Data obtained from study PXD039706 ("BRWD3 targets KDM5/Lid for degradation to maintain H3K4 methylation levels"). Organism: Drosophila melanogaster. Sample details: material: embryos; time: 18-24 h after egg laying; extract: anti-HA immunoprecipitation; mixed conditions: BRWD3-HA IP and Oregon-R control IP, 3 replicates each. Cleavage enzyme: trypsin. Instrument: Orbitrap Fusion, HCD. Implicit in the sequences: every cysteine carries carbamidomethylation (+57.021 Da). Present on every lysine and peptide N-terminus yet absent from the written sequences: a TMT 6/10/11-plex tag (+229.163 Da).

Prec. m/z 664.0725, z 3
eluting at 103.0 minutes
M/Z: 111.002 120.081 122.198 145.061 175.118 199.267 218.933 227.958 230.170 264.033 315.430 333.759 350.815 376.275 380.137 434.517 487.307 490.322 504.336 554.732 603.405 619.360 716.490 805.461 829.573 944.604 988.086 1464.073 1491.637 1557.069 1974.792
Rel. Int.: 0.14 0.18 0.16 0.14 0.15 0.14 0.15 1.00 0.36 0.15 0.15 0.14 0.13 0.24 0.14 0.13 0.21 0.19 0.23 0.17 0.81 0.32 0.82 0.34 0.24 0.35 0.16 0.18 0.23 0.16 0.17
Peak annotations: 376.275 [y1 +K], 504.336 [y2 +Q], 619.360 [y3 +D], 805.461 [y5 +SV], 490.322 [b2 +FL], 603.405 [b3 +L], 716.490 [b4 +L], 829.573 [b5 +I], 944.604 [b6 +D], 487.307 [y2-NH3], 120.081 [imm. F], 230.170 [tag ion]
Peptide: FLLLIDQLSVDQK - secure, 99%
PTMs: only the fixed ones
Molecular formula: C87[13C]8H158N18[15N]2O25
Precursor error: +2.0 ppm
Intensity explained: 53%
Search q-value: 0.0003